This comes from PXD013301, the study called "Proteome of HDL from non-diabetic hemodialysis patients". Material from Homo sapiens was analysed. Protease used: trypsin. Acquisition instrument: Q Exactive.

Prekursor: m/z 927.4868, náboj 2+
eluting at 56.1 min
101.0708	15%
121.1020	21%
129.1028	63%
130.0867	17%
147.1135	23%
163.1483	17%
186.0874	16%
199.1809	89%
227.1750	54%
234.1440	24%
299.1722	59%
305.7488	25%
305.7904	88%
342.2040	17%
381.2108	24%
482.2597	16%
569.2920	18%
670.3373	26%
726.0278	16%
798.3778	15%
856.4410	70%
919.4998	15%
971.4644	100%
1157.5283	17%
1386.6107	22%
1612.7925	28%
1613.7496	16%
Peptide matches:
1. LKLLDNWDSVTSTFSK | firm
Modified residues: none | Chemical formula: C84H132N20O27 | Mass error: +1.1 ppm | Bonds covered: 10 of 15 | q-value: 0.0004 | Protein: Apolipoprotein A-I (APOA1, P02647) | Species: Homo sapiens | Precursor neutral mass: 1852.959 Da | Peptide ends: one end was not made by the enzyme
Matched peaks:
101.0708	15% n/a
121.1020	21% n/a
129.1028	63% y1-18
130.0867	17% y1-17
147.1135	23% y1
163.1483	17% n/a
186.0874	16% n/a
199.1809	89% internal-LL-28
227.1750	54% internal-LL
234.1440	24% y2
299.1722	59% n/a
305.7488	25% n/a
305.7904	88% n/a
342.2040	17% internal-LLD
381.2108	24% y3
482.2597	16% y4
569.2920	18% y5
670.3373	26% y6
726.0278	16% n/a
798.3778	15% y14-17^2+
856.4410	70% y8
919.4998	15% n/a
971.4644	100% y9
1157.5283	17% n/a
1386.6107	22% y12
1612.7925	28% y14
1613.7496	16% n/a